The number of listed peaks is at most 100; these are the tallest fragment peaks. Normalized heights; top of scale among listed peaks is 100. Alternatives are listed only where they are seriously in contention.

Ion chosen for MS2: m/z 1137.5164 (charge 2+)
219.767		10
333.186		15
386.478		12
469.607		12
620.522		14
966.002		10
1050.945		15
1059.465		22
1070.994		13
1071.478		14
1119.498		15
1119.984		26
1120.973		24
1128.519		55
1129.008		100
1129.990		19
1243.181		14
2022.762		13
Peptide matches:
1. DNNRPENVNYRNPENDGTR (60%)
Observed mass: 2273.018 Da
Peak annotations: 333.186 is y3+ | 1070.994 is y18-H2O++ | 1071.478 is y18-NH3++ | 1128.519 is prec-H2O++ | 1129.008 is prec-NH3++

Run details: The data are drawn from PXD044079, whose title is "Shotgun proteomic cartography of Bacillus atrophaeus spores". Sampled organism(s): Bacillus atrophaeus ATCC 9372. The sample: strain: ATCC 9372; material: spores; extract: SDS-PAGE single band, trypsin digest. The enzyme used for digestion was trypsin. Acquisition was done on Q Exactive HF.